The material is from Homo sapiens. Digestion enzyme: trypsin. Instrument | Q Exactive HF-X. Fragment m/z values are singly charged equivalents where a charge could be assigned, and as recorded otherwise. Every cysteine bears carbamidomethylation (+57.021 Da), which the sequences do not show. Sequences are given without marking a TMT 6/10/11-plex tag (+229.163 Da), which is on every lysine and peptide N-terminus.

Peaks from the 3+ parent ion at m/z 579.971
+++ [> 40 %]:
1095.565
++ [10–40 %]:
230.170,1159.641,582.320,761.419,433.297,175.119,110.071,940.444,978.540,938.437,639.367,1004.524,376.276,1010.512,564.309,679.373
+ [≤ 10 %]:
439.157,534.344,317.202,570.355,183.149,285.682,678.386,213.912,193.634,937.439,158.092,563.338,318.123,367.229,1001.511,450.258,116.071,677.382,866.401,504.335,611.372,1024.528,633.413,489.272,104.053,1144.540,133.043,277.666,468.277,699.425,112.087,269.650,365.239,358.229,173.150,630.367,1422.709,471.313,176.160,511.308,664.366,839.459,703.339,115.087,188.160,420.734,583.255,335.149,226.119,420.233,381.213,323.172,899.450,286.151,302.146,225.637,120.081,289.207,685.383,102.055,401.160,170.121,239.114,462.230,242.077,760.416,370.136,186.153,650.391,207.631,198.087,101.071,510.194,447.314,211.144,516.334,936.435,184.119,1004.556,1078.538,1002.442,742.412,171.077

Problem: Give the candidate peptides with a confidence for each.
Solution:
#1 SPPQMEGPDHGK: secure

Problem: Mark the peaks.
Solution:
376.276  y1+
433.297  y2+
570.355  y3+
285.682  y3++
685.383  y4+
839.459  y6+
420.233  y6++
317.202  b1+
511.308  b3+
639.367  b4+
899.450  b6+
289.207  a1+
611.372  a4+
101.071  imm Q
102.055  imm E
104.053  imm M
110.071  imm H
230.170  cleaved tag
420.734  y6++ M+1